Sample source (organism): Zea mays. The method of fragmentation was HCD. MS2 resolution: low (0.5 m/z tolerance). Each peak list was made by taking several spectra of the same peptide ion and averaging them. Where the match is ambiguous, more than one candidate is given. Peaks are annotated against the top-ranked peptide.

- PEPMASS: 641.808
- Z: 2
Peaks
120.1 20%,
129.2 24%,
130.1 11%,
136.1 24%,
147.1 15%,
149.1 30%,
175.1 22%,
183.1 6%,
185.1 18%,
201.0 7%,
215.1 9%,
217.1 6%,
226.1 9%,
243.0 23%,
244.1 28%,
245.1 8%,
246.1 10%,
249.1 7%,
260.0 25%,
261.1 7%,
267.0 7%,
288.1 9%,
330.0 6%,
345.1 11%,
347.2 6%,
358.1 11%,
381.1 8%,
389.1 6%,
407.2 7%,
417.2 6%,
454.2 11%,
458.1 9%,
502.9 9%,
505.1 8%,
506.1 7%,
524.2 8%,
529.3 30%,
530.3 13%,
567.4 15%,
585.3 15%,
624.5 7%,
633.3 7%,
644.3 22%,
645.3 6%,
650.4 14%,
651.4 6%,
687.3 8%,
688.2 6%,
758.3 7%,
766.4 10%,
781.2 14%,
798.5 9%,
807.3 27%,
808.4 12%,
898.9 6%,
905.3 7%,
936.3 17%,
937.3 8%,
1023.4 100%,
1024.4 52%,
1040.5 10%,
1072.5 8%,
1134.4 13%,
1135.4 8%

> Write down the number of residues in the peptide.
11 residues long.

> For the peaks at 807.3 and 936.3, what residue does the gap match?
The match is glutamate (E): gap 129.0, residue mass 129.0.

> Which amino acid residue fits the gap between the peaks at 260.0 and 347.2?
The gap is 87.2, which matches serine (S), residue mass 87.0.

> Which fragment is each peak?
[(175.1, "y1"), (246.1, "y2"), (345.1, "y3"), (529.3, "y5"), (644.3, "y6"), (807.3, "y7"), (936.3, "y8"), (1023.4, "y9"), (260.0, "b2"), (347.2, "b3"), (567.4, "y10-H2O(2+)"), (243.0, "b2-NH3"), (330.0, "b3-NH3"), (458.1, "b4-H2O or y4"), (136.1, "imm(Y)"), (530.3, "y5 13C"), (645.3, "y6 13C"), (808.4, "y7 13C"), (937.3, "y8 13C"), (1024.4, "y9 13C")]

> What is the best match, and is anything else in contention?
MQSEYDALVAR [almost certain]

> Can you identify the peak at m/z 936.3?
m/z 936.3 is due to y8, that is, the last 8 residues (EYDALVAR), charge 1+.